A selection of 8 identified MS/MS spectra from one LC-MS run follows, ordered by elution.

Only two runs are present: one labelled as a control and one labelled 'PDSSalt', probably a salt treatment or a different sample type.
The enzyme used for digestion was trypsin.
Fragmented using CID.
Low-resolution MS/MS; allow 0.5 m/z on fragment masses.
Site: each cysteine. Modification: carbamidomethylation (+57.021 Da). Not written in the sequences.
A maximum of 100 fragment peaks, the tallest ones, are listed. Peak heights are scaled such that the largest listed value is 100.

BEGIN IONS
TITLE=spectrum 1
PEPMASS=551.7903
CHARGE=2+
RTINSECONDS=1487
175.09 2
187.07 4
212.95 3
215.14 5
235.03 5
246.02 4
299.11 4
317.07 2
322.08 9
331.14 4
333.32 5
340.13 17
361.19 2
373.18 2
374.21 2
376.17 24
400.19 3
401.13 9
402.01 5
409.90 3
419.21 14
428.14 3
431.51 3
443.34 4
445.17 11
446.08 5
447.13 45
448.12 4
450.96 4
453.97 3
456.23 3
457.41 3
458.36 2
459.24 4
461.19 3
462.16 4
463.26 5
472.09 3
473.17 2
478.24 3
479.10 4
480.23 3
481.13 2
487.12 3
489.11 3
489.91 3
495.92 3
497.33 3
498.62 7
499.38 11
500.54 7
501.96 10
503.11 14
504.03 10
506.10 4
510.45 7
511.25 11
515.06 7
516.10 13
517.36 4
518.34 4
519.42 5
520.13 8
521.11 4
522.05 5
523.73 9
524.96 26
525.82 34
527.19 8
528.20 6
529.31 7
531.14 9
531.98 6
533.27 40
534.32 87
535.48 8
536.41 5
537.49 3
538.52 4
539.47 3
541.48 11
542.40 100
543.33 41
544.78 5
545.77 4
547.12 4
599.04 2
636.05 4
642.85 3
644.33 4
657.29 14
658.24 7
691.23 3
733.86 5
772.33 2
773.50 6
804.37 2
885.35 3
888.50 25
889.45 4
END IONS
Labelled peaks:
parent-H2O++: 542.40
y(8)+: 888.50
y(5)+: 516.10
y(4)+: 445.17
b(2)+: 215.14
b(4)+: 459.24
y(8)+ 13C: 889.45
y(6)+: 644.33
y(3)+: 331.14
a(2)+: 187.07
b(7)+: 772.33
Hits:
* ITDEQANALK | very strong, 98%
PTMs: none
Molecular formula: C46H79N13O18
Backbone bonds with an ion: 5 of 9
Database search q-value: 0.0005
Stretches of unproven order: I1-T2, D3-E4, A8-K10

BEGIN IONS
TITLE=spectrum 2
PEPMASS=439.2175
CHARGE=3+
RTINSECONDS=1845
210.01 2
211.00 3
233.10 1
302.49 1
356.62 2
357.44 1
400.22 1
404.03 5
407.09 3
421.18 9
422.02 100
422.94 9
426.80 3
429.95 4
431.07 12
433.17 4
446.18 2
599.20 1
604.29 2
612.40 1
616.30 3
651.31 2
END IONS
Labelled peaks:
b(8)-H2O++: 426.80
y(6)+: 604.29
Hits:
* HENAFLSAEAAR | strong, 90%
PTMs: none
Molecular formula: C56H86N18O19
Backbone bonds with an ion: 1 of 11
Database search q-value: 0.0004
Stretches of unproven order: H1-L6, S7-R12

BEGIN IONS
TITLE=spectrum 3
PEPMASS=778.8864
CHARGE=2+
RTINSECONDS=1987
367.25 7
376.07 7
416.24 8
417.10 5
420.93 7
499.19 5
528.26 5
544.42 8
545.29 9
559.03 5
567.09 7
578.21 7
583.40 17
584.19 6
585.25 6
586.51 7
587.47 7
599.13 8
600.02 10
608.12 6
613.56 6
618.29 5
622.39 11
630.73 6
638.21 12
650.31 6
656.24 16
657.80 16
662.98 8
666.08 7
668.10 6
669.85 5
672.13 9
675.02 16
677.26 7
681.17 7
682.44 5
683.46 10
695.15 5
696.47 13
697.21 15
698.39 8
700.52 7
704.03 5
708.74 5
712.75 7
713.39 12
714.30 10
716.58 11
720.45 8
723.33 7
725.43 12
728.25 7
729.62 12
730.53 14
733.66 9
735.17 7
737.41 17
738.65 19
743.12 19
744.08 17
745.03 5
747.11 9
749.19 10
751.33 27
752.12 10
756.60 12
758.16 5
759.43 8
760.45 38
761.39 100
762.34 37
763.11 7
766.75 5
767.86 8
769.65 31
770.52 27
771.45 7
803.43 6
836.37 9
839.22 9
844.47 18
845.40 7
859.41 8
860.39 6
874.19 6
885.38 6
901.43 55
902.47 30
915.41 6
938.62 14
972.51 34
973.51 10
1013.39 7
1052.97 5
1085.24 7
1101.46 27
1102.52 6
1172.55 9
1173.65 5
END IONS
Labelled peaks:
y(8)+: 901.43
y(9)+: 972.51
parent-H2O++: 769.65
y(8)+ 13C: 902.47
y(10)+: 1101.46
y(7)+: 844.47
b(7)+: 656.24
y(13)++: 657.80
b(8)+: 713.39
y(12)++: 622.39
y(9)+ 13C: 973.51
y(11)+: 1172.55
y(4)+: 544.42
y(3)+: 416.24
b(4)-H2O+: 367.25
b(11)+: 1013.39
y(7)+ 13C: 845.40
y(10)+ 13C: 1102.52
b(10)+: 885.38
y(11)+ 13C: 1173.65
Hits:
* ELAAAEAGGDQQQLR | very strong, 99%
PTMs: none
Molecular formula: C63H105N21O25
Backbone bonds with an ion: 10 of 14
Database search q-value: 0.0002
Stretches of unproven order: E1-L2, G9-D10, Q13-R15

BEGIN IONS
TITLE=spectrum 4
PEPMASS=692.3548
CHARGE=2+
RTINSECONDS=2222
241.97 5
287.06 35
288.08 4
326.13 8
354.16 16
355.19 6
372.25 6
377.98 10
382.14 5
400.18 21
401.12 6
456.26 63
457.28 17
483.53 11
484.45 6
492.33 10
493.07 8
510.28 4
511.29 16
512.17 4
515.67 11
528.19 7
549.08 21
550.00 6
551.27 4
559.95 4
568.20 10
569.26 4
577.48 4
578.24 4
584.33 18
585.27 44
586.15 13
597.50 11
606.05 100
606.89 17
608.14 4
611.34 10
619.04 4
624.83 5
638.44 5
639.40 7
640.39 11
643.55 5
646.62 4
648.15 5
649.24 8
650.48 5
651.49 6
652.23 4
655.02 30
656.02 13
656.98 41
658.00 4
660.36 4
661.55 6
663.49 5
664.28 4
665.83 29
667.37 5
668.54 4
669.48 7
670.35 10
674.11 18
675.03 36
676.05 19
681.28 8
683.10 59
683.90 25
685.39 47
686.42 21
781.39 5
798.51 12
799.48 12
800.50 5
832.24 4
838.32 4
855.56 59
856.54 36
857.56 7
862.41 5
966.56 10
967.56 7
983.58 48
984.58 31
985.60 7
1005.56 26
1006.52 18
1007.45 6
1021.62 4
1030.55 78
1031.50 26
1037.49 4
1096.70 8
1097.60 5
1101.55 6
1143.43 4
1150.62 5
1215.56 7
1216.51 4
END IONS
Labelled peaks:
y(10)+: 1030.55
parent-H2O++: 683.10
y(14)++: 656.98
y(10)+ 13C: 1031.50
y(4)-H2O+: 400.18
b(5)+: 354.16
b(11)+: 966.56
a(5)+: 326.13
y(6)+: 649.24
y(13)+: 1215.56
b(11)+ 13C: 967.56
y(11)+: 1101.55
y(4)-H2O+ 13C: 401.12
y(8)+: 862.41
b(13)+: 1150.62
y(5)+: 578.24
b(12)+: 1037.49
y(13)+ 13C: 1216.51
Hits:
* APGGAPANVACAISK | very strong, 98%
PTMs: only the fixed ones
Molecular formula: C58H98N18O19S
Backbone bonds with an ion: 10 of 14
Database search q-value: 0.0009
Stretches of unproven order: P6-A7, N8-V9, S14-K15

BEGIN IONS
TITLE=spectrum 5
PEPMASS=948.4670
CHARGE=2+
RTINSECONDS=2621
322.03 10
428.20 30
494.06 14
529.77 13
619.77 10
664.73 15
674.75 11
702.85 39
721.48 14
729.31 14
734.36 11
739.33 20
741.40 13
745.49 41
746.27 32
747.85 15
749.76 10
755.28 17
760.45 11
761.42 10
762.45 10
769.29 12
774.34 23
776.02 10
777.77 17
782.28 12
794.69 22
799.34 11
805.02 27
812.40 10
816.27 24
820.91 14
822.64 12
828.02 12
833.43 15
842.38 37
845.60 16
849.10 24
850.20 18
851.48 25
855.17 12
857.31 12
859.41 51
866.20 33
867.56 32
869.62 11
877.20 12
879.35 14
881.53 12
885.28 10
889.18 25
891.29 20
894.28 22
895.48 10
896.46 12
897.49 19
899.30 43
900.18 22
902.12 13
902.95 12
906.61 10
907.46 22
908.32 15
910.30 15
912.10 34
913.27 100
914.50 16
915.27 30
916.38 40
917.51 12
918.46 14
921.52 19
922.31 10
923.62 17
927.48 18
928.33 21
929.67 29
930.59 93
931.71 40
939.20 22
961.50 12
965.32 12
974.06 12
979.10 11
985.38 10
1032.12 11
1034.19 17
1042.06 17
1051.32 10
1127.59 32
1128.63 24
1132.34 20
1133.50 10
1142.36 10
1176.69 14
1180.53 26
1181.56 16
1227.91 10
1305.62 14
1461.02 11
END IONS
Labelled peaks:
y(18)++ or y(9)-NH3+: 899.30
y(9)+: 916.38
b(8)+: 866.20
y(12)+: 1127.59
y(12)+ 13C: 1128.63
y(7)+: 774.34
b(5)+: 494.06
y(9)+ 13C: 917.51
b(7)+: 769.29
b(11)+: 1051.32
Hits:
* VSSYGFQPGGAAPVSSTQR | strong, 90%
PTMs: none
Molecular formula: C82H126N24O28
Backbone bonds with an ion: 6 of 18
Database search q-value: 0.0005
Stretches of unproven order: V1-G5, F6-Q7, P13-R19

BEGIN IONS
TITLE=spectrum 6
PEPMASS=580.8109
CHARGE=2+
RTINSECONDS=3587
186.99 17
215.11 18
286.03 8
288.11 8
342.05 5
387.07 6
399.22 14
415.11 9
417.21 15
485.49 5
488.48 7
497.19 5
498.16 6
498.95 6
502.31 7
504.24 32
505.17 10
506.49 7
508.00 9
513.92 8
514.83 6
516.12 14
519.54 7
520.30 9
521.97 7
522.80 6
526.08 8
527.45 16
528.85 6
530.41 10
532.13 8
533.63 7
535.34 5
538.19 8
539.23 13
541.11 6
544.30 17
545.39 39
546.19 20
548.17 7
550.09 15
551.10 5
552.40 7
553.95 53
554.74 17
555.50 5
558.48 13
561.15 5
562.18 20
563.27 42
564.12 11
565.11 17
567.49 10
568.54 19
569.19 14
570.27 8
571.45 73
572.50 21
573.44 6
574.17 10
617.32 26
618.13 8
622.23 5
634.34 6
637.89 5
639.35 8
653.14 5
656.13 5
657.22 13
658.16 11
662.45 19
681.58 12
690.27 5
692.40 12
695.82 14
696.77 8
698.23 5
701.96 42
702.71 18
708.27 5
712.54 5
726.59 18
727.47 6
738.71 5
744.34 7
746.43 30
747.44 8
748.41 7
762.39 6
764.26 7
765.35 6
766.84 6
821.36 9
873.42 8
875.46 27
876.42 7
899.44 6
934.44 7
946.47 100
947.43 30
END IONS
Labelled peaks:
y(8)+: 946.47
parent-H2O++: 571.45
y(4)+: 504.24
y(8)+ 13C: 947.43
y(6)+: 746.43
y(7)+: 875.46
y(5)+: 617.32
b(2)+: 215.11
b(5)+: 544.30
y(3)+: 417.21
y(3)-H2O+: 399.22
b(6)+: 657.22
y(9)++: 530.41
y(4)+ 13C: 505.17
b(4)+: 415.11
b(8)+: 873.42
y(2)+: 288.11
y(6)+ 13C: 747.44
y(5)+ 13C: 618.13
b(6)-H2O+: 639.35
y(7)+ 13C: 876.42
b(7)+: 744.34
Hits:
* TLAEELSELR | very strong, 99%
PTMs: none
Molecular formula: C49H85N13O19
Backbone bonds with an ion: 8 of 9
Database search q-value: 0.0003
Stretches of unproven order: L9-R10

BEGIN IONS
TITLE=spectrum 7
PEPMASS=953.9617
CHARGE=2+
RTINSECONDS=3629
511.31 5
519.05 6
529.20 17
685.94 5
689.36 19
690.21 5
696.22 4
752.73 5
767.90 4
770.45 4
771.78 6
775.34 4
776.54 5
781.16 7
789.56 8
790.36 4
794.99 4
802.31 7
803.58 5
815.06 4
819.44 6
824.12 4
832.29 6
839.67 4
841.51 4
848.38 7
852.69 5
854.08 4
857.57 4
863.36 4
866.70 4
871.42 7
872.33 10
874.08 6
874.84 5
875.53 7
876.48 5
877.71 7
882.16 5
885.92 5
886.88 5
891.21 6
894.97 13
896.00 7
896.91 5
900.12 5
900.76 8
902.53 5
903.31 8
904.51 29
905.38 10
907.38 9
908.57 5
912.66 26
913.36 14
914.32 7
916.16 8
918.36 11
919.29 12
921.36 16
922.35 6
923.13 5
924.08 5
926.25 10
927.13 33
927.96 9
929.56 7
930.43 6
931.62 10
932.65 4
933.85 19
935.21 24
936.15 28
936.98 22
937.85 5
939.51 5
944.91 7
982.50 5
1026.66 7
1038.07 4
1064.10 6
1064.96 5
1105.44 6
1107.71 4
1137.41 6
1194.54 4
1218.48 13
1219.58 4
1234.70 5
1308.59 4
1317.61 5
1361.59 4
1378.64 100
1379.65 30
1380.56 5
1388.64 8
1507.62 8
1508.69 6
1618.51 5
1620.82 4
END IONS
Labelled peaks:
y(13)+: 1378.64
y(13)+ 13C: 1379.65
y(6)+: 689.36
b(5)+: 529.20
b(12)+: 1218.48
y(14)+: 1507.62
b(14)+: 1388.64
y(7)+: 802.31
y(4)+: 519.05
b(11)+: 1105.44
y(14)+ 13C: 1508.69
y(6)+ 13C: 690.21
b(5)-H2O+: 511.31
b(7)-NH3+: 696.22
y(13)-NH3+: 1361.59
b(8)+: 770.45
y(15)+: 1620.82
b(12)+ 13C: 1219.58
y(11)+: 1194.54
Hits:
* SAQLEPSGSTFLGLDDNR | very strong, 99%
PTMs: none
Molecular formula: C80H127N23O31
Backbone bonds with an ion: 8 of 17
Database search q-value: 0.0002
Stretches of unproven order: S1-Q3, P6-S7, S9-F11, G13-L14, D15-R18

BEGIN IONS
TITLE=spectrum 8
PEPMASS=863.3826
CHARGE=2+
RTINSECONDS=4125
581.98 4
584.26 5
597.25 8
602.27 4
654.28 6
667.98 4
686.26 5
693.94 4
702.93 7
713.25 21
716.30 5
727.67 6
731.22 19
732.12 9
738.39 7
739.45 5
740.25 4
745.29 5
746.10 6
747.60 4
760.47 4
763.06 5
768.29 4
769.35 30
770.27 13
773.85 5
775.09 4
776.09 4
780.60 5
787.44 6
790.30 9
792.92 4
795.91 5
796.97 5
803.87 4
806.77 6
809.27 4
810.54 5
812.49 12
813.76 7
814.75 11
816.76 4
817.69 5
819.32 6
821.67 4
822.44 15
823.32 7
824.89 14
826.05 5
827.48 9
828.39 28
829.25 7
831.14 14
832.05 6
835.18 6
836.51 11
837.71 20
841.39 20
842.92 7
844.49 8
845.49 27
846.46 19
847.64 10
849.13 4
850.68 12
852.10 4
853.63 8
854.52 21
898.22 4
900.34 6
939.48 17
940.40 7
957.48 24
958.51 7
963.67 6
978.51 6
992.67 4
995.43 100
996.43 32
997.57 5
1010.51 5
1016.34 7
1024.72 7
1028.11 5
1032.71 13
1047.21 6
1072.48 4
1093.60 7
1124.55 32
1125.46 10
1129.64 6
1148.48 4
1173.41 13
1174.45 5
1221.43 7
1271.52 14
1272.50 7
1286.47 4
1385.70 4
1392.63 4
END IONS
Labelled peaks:
y(8)+: 995.43
y(8)+ 13C: 996.43
y(9)+: 1124.55
b(7)+: 828.39
parent-H2O++: 854.52
b(6)-H2O+: 713.25
b(6)+: 731.22
y(10)+: 1271.52
y(9)+ 13C: 1125.46
b(6)+ 13C: 732.12
y(6)+: 738.39
b(7)+ 13C: 829.25
y(10)+ 13C: 1272.50
b(5)-H2O+: 584.26
b(5)+: 602.27
Hits:
* YGSFFEPCSYLAER | strong, 90%
PTMs: only the fixed ones
Molecular formula: C79H108N18O24S
Backbone bonds with an ion: 5 of 13
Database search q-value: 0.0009
Stretches of unproven order: Y1-F4, S9-R14